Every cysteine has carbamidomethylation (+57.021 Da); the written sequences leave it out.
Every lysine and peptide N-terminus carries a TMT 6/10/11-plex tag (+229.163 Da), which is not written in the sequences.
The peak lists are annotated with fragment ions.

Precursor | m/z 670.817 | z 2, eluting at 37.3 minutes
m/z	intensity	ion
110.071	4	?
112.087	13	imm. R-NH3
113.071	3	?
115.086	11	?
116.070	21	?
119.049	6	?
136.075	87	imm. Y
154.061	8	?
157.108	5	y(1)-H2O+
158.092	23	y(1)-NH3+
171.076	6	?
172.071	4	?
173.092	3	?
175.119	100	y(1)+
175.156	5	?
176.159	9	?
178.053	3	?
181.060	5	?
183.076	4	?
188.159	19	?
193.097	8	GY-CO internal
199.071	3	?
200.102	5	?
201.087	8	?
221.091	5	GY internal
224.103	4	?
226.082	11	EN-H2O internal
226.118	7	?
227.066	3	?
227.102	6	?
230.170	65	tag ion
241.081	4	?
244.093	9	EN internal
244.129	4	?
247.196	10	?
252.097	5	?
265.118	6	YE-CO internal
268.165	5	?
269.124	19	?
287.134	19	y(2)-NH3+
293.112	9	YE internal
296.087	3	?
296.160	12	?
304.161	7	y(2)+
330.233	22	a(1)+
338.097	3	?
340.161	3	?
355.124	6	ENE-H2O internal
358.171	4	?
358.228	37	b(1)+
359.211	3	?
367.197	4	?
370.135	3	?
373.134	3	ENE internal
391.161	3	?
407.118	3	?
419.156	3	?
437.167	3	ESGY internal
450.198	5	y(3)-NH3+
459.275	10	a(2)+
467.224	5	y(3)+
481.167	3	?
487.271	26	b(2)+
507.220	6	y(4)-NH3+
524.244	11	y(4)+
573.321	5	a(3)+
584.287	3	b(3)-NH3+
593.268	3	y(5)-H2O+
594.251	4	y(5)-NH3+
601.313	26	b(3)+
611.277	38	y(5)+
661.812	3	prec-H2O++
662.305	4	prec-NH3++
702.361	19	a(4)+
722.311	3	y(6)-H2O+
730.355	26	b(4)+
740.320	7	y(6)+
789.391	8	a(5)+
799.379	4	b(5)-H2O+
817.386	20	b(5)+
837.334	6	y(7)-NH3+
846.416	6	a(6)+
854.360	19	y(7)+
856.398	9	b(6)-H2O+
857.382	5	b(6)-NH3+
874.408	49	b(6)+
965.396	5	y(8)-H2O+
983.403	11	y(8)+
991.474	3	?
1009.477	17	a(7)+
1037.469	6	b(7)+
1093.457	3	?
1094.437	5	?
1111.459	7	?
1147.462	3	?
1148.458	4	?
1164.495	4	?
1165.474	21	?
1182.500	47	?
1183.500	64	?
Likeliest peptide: QENESGYER
Assignment confidence: confident, 99%
Formula: C52[13C]4H86N15[15N]O22
Theoretical neutral mass: 1339.6207 Da
Cleavages seen: 8 of 8
Measured neutral mass: 1339.619 Da

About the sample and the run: The sample was sourced from Homo sapiens. Conditions of this sample: strain: KKU-100; material: biliary tract cancer cells; extract: whole proteome. The peptides come from proteins digested with trypsin. Instrument | Q Exactive.